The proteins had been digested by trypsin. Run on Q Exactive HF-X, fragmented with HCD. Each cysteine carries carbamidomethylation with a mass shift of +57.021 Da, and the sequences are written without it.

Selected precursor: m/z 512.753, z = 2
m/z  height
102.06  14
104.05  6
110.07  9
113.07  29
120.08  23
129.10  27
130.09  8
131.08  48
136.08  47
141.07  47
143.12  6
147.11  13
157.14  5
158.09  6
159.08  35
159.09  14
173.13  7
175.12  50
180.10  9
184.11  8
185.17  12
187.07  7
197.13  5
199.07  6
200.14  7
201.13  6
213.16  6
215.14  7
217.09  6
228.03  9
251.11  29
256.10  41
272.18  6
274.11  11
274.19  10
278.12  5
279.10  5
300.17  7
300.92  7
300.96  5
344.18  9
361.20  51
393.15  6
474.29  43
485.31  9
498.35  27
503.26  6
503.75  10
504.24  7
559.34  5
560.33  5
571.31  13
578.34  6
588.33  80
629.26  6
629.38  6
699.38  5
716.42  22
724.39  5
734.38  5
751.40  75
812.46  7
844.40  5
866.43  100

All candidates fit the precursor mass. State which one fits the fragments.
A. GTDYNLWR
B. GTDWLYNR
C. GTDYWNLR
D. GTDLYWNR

GTDYNLWR, choice A.

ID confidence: 99%
Fragment matches: 866.43 (y6) | 588.33 (y4) | 751.40 (y5) | 361.20 (y2) | 175.12 (y1) | 131.08 (a2) | 141.07 (b2-H2O) | 136.08 (imm Y) | 474.29 (y3) | 256.10 (b3-H2O) | 159.08 (b2) | 251.11 (int DY-CO) | 159.09 (imm W) | 571.31 (y4-NH3) | 274.11 (b3) | 503.75 (precursor-H2O++) | 344.18 (y2-NH3) | 504.24 (precursor-NH3++) | 393.15 (int DYN) | 217.09 (int TD) | 158.09 (y1-NH3) | 199.07 (int TD-H2O) | 734.38 (y5-NH3) | 278.12 (int YN) | 279.10 (int DY)